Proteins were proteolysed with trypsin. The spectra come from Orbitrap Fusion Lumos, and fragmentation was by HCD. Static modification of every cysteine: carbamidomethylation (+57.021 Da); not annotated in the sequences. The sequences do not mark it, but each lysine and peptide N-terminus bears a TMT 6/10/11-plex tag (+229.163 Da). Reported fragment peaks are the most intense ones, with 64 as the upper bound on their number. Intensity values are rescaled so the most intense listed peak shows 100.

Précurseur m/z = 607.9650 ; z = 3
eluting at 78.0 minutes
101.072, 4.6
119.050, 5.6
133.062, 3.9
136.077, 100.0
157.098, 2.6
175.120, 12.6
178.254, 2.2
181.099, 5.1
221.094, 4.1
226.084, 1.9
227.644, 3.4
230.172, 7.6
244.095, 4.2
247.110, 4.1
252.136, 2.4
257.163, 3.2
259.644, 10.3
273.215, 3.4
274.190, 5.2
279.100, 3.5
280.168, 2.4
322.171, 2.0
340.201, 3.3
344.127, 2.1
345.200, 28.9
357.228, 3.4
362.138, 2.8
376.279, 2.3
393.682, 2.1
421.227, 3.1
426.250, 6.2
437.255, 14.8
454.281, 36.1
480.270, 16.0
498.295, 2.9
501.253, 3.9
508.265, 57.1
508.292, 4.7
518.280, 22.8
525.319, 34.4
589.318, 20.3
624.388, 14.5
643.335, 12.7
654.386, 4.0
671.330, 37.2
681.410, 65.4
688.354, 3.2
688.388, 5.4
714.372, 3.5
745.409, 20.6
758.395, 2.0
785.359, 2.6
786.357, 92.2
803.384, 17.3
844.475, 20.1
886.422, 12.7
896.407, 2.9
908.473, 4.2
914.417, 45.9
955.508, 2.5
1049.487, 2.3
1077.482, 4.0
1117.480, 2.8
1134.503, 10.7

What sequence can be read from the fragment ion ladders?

With m/z 607.9650 and charge 3+, the precursor has a neutral mass of 1820.873 Da.

The y series goes from the C-terminus, and its starting value is water plus a proton (19.018):
y1 175.120: +156.102 = R
y2 274.190: +99.070 = V
y3 421.227: +147.037 = M(+15.99)
y4 518.280: +97.053 = P
y5 589.318: +71.038 = A
y6 688.388: +99.070 = V
y7 745.409: +57.021 = G
y8 908.473: +163.064 = Y
Gap between the last y ion and the whole peptide (MH+): 913.41 = residues not identified by this step

b series, read from the N-terminus, starting from a proton (1.007):
b1 345.200: +344.193 = D with the terminal +229.16
b2 508.265: +163.065 = Y
b3 671.330: +163.065 = Y
b4 786.357: +115.027 = D
b5 914.417: +128.060 = Q
b6 1077.482: +163.065 = Y
b7 1134.503: +57.021 = G

The matched sequence, DYYDQYGVAPM[Oxidation]VR, has a theoretical mass of 1820.861 Da.

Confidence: 99%
Peaks accounted for: 101.072 = Imm-Q, 136.077 = Imm-Y, 157.098 = GV internal, 175.120 = y(1), 221.094 = YG internal, 227.644 = y(4)-CH4SO^2, 230.172 = whole tag, 244.095 = DQ internal, 257.163 = y(2)-NH3, 259.644 = y(4)^2, 274.190 = y(2), 279.100 = YD internal, 345.200 = b(1), 357.228 = y(3)-CH4SO, 421.227 = y(3), 454.281 = y(4)-CH4SO, 480.270 = a(2), 501.253 = y(4)-NH3, 508.265 = b(2), 518.280 = y(4), 525.319 = y(5)-CH4SO, 589.318 = y(5), 624.388 = y(6)-CH4SO, 643.335 = a(3), 671.330 = b(3), 681.410 = y(7)-CH4SO, 688.388 = y(6), 745.409 = y(7), 786.357 = b(4), 844.475 = y(8)-CH4SO, 886.422 = a(5), 896.407 = b(5)-H2O, 908.473 = y(8), 914.417 = b(5), 1049.487 = a(6), 1077.482 = b(6), 1117.480 = b(7)-NH3, 1134.503 = b(7)